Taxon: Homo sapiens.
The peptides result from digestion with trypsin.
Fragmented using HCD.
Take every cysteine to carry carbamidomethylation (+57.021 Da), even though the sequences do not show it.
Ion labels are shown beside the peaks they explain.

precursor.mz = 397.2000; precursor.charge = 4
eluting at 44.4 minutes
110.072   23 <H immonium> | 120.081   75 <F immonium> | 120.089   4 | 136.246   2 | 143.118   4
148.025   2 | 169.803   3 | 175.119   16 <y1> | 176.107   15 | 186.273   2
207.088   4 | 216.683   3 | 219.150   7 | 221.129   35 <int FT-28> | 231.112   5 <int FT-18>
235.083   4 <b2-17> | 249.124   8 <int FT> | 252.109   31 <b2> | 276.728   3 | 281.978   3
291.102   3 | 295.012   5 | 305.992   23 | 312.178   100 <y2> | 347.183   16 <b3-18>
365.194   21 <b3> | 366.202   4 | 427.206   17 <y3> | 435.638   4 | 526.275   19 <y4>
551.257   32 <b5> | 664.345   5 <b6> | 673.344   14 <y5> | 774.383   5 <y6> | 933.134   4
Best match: HNIEGIFTFVDHR via the M+1 peak
Match confidence: 90%
Alternatives: n/a
PTMs: none | Formula: C72H105N21O20 | Theoretical neutral mass: 1583.7845 Da | Cleavages seen: 10 of 12 | Measured neutral mass: 1584.771 Da (M+1 peak) | Residues the ladder does not order: H1-N2, E4-G5